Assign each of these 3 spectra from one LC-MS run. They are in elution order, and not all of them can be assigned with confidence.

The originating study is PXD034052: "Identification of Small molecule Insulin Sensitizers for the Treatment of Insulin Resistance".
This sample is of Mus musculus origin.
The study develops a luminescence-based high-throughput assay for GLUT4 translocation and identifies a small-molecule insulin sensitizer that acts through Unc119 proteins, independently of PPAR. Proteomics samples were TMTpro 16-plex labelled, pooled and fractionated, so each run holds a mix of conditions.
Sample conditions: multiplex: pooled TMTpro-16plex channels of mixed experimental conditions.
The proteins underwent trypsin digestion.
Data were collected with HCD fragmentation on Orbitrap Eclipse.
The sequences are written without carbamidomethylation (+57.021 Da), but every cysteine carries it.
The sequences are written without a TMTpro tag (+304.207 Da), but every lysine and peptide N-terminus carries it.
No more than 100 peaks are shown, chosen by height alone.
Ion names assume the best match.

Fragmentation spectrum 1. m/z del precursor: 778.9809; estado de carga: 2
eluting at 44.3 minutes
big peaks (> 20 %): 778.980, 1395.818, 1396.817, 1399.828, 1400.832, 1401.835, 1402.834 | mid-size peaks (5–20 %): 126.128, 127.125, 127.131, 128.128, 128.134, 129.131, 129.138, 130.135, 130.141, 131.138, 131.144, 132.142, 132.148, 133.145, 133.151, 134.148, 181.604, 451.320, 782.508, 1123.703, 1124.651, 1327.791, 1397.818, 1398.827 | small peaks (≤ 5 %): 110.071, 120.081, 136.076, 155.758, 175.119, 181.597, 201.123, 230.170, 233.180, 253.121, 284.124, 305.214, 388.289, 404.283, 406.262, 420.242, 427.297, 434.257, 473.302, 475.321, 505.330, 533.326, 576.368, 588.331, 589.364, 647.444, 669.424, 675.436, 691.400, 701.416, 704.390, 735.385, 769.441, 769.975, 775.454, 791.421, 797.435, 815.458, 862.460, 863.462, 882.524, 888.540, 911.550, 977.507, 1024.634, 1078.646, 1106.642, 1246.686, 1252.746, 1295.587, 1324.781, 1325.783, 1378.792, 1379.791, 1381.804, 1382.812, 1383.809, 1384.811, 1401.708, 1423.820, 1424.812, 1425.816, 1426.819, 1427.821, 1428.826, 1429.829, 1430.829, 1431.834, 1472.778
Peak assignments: nothing assigned
Peptide call: no confident match
Neutral mass: 1555.947 Da

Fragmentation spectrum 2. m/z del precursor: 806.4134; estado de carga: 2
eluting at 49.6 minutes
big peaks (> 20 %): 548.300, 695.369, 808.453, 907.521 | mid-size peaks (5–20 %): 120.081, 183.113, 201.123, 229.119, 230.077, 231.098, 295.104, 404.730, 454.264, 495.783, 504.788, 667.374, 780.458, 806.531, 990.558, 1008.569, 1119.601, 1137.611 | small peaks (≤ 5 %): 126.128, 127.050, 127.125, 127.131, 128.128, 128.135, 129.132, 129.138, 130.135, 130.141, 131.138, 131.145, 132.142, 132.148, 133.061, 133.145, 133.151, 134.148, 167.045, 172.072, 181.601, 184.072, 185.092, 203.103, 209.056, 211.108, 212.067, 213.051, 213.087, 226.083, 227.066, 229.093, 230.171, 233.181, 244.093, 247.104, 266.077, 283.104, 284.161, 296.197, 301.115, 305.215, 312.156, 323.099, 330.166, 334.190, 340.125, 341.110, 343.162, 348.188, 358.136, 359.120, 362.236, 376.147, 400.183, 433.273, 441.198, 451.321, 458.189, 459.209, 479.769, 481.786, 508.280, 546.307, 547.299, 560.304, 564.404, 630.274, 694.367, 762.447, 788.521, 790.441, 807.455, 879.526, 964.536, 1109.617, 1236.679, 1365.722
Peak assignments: 247.104 y3; 376.147 y4; 362.236 b1; 433.273 b2; 548.300 b3; 695.369 b4; 808.453 b5; 907.521 b6; 1008.569 b7; 1137.611 b8; 1236.679 b9; 1365.722 b10; 229.093 y3-H2O; 230.077 y3-NH3; 358.136 y4-H2O; 359.120 y4-NH3; 458.189 y5-NH3; 790.441 b5-H2O; 990.558 b7-H2O; 1119.601 b8-H2O; 667.374 a4; 780.458 a5; 879.526 a6; 1109.617 a8; 172.072 int. NG; 183.113 int. VT-H2O; 201.123 int. VT; 203.103 int. TE-CO; 211.108 int. EV-H2O; 213.087 int. TE-H2O; 226.083 int. EN-H2O; 229.119 int. EV; 231.098 int. TE; 244.093 int. EN; 283.104 int. ENG-H2O; 301.115 int. ENG; 312.156 int. VTE-H2O; 330.166 int. VTE; 343.162 int. VEN; 400.183 int. VENG; 459.209 int. TEVE; 120.081 imm(F); 305.215 cleaved tag; 126.128 reporter; 127.125 reporter; 127.131 reporter; 128.128 reporter; 128.135 reporter; 129.132 reporter; 129.138 reporter; 130.135 reporter; 130.141 reporter; 131.138 reporter; 131.145 reporter; 132.142 reporter; 132.148 reporter; 133.145 reporter; 133.151 reporter; 134.148 reporter
Peptide call: GADFLVTEVENGG
Certainty: secure
Chemical formula: C64[13C]7H111N15[15N]2O25
Mass error: +0.6 ppm
Neutral mass: 1610.812 Da

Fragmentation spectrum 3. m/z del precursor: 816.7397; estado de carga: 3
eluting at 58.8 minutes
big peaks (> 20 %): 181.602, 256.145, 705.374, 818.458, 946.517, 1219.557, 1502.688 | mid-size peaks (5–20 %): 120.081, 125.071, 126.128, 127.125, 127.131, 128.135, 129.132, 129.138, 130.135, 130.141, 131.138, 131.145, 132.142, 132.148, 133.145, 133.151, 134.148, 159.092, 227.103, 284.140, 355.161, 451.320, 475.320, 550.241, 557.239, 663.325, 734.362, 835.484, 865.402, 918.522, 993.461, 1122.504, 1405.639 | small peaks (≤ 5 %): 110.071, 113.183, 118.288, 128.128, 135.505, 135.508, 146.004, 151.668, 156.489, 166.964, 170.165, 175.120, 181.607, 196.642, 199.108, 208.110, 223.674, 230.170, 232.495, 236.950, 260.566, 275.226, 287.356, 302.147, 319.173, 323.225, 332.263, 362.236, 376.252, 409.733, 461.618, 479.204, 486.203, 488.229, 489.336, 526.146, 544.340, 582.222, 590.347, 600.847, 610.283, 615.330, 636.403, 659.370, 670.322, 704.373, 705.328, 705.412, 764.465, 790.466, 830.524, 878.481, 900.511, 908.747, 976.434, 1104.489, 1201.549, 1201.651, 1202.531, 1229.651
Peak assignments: 175.120 y1; 319.173 y3; 479.204 y4; 550.241 y5; 663.325 y6; 734.362 y7; 865.402 y8; 993.461 y9; 1122.504 y10; 1219.557 y11; 610.283 y11 2+; 1405.639 y12; 1502.688 y13; 362.236 b1; 475.320 b2; 590.347 b3; 705.374 b4; 818.458 b5; 946.517 b6; 1229.651 b8; 302.147 y3-NH3; 976.434 y9-NH3; 488.229 y9-H2O 2+; 1104.489 y10-H2O; 1201.549 y11-H2O; 1202.531 y11-NH3; 790.466 a5; 918.522 a6; 1201.651 a8; 199.108 int. PE-CO; 227.103 int. PE; 256.145 int. PW-CO; 284.140 int. PW; 355.161 int. PEQ; 486.203 int. PEQM; 557.239 int. PEQMA; 670.322 int. PEQMAI; 159.092 imm(W); 126.128 reporter; 127.125 reporter; 127.131 reporter; 128.128 reporter; 128.135 reporter; 129.132 reporter; 129.138 reporter; 130.135 reporter; 130.141 reporter; 131.138 reporter; 131.145 reporter; 132.142 reporter; 132.148 reporter; 133.145 reporter; 133.151 reporter; 134.148 reporter
Peptide call: GLS[Formyl]DLQPWPEQMAIACGSR
Certainty: probable
Chemical formula: C99[13C]7H167N27[15N]2O33S2
Mass error: +3.0 ppm
Neutral mass: 2447.197 Da